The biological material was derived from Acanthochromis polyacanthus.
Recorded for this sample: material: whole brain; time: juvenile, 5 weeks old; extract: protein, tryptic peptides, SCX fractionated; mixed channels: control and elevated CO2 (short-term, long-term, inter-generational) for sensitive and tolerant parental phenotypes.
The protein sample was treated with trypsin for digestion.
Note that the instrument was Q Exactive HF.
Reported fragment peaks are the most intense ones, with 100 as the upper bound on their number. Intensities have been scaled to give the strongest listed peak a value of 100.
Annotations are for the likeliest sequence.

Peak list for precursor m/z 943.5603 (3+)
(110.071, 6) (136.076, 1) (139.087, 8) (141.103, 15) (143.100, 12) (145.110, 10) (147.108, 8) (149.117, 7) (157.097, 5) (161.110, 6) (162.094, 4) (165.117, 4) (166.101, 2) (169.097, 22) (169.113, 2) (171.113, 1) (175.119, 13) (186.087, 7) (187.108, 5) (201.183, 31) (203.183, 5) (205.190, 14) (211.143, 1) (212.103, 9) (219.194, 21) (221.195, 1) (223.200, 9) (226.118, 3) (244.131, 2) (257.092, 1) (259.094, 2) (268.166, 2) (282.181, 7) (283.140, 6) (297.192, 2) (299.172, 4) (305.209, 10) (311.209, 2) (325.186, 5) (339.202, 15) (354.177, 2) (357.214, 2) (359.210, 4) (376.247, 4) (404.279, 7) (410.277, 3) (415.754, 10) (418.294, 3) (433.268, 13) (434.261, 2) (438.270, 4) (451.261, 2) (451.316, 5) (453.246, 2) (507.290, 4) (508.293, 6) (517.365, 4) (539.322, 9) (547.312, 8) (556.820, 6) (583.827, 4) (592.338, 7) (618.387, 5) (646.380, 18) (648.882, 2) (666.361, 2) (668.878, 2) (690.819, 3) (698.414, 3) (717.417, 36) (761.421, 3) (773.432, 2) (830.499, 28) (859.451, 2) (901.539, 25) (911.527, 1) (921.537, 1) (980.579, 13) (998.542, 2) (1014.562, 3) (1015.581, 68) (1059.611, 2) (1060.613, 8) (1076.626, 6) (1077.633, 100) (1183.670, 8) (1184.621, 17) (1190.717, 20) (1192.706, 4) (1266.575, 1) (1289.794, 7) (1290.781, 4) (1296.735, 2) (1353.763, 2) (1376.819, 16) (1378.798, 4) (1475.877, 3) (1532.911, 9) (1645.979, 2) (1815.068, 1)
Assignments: y1 (175.119), y5 (980.579), y6 (1077.633), y6++ (539.322), y7 (1190.717), y8 (1289.794), y9 (1376.819), y10 (1475.877), y11 (1532.911), y12 (1645.979), b1 (433.268), b2 (547.312), b3 (646.380), b4 (717.417), b5 (830.499), b6 (901.539), b7 (1015.581), b9 (1183.670), b11 (1353.763), y6-H2O (1059.611), y6-NH3 (1060.613), b7-NH3 (998.542), a3 (618.387), internal PA-CO (141.103), internal GV (157.097), internal PA (169.097), internal VA (171.113), internal AN (186.087), internal VS (187.108), internal LP (211.143), internal NP (212.103), internal GVS-H2O (226.118), internal GVS (244.131), internal PAL (282.181), internal ANP (283.140), internal IAN (299.172), internal PALG (339.202), internal ANPA (354.177), internal LGVS (357.214), internal PALGV (438.270), tag ion (305.209)
Best candidate: [+304.2054]-QNVAIANPALGVSVLPPFK[+304.2054]ER
Confidence in the match: 99%
Modifications: an iTRAQ 8-plex tag on the N-terminus and an iTRAQ 8-plex tag on K19; Elemental formula: C115[13C]14H214N34[15N]2O34; Precursor error: +2.0 ppm; Bonds covered: 16 of 20; Protein: Nectin cell adhesion molecule 1b (A0A3Q1FJ38); Species: Acanthochromis polyacanthus; Neutral mass: 2827.659 Da